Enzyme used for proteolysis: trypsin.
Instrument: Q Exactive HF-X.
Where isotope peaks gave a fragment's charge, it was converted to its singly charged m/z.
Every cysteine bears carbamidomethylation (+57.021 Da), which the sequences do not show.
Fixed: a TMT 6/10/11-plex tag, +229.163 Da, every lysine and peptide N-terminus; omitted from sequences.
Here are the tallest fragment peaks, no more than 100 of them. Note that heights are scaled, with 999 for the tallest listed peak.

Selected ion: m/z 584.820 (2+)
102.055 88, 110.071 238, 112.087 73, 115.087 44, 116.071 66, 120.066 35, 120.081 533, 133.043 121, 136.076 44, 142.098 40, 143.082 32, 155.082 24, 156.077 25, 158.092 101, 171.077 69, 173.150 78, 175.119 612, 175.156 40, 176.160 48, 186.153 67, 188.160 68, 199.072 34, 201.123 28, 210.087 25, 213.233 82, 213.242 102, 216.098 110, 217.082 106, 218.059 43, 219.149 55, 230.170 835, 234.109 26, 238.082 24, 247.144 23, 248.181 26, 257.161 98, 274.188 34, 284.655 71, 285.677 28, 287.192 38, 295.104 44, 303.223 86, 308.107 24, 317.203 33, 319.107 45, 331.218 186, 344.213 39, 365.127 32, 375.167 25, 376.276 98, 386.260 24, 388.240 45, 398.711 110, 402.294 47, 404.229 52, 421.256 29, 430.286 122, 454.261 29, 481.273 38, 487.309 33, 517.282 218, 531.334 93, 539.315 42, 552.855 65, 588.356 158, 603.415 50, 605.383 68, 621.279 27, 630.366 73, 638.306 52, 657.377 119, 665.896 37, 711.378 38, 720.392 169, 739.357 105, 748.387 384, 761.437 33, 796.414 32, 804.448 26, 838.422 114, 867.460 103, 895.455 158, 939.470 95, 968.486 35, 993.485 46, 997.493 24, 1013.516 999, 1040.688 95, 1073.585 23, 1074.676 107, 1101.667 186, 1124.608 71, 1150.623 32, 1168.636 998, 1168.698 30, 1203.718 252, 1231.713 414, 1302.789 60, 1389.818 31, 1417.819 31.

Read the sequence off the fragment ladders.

For precursor m/z 584.820 and charge 2+: neutral mass 1167.625 Da.

y ladder from the C-terminus, baseline water + proton = 19.018:
y1 175.119: +156.101 = R
y2 274.188: +99.069 = V
y3 421.256: +147.068 = F
y5 638.306: +217.050 = a gap consistent with C(+57.02) + G
y6 739.357: +101.051 = T
y7 838.422: +99.065 = V
From: last y ion; to: whole peptide (MH+); difference: 330.21 = T with the terminal +229.16

From a start of one proton (1.007), the b ions read from the N-terminal end:
b1 331.218: +330.211 = T with the terminal +229.16
b2 430.286: +99.068 = V
b3 531.334: +101.048 = T
b4 588.356: +57.022 = G
b5 748.387: +160.031 = C(+57.02)
b6 895.455: +147.068 = F
From the last b ion to the whole peptide (MH+ - H2O): 255.17 = a gap consistent with R + V

The assignment is TVTGCFVR, and calculation gives its mass as 1167.627 Da.

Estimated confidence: confident, 99%
What each peak is: 112.087 -> imm(R-NH3); 120.081 -> imm(F); 133.043 -> imm(C(cam)); 158.092 -> y1-NH3; 175.119 -> y1; 230.170 -> whole tag; 257.161 -> y2-NH3; 274.188 -> y2; 303.223 -> a1; 319.107 -> int TGC; 331.218 -> b1; 365.127 -> int GCF; 402.294 -> a2; 404.229 -> y3-NH3; 421.256 -> y3; 430.286 -> b2; 531.334 -> b3; 588.356 -> b4; 621.279 -> y5-NH3; 638.306 -> y5; 720.392 -> a5; 739.357 -> y6; 748.387 -> b5; 838.422 -> y7; 867.460 -> a6; 895.455 -> b6; 1168.636 -> parent